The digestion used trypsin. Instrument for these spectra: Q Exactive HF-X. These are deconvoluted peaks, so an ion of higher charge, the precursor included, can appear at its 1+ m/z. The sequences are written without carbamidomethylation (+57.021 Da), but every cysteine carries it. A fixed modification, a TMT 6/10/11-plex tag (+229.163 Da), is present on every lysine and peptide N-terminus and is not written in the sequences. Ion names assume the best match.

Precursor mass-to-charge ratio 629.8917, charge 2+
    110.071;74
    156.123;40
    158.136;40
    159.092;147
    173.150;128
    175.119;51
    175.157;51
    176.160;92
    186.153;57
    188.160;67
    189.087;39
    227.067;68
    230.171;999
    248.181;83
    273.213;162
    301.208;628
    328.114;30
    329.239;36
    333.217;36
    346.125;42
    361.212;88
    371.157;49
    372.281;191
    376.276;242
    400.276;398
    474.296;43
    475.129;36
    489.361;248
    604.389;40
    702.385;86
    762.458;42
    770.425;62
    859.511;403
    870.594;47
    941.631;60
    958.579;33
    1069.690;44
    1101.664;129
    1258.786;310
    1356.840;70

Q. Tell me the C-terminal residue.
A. Lysine, symbol K.

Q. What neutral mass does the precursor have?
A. Evaluating 2 × (m/z − 1.00728) gives 1257.769 Da.

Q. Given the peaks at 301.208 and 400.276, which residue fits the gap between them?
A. Taking the difference yields 99.068, in agreement with valine (V), residue mass 99.068.

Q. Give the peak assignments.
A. 376.28 = y(1) +K, 489.36 = y(2) +L, 604.39 = y(3) +D, 762.46 = y(5) +GT, 859.51 = y(6) +P, 958.58 = y(7) +V, 301.21 = b(1) +A, 400.28 = b(2) +V, 770.43 = b(6), 273.21 = a(1), 372.28 = a(2), 1258.79 = prec, 371.16 = internal PGTD, 230.17 = cleaved tag

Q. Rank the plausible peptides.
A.
- AVPGTDLK | near certain, 99%

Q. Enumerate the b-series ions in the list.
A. b1, b2 and b6.

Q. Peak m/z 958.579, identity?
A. The signal at m/z 958.579 is annotated y(7): the last 7 residues (VPGTDLK), charge 1+.

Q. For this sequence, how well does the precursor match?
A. Taking 629.8922 as the calculated m/z, the error equals -0.8 ppm.

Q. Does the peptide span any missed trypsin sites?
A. It has none.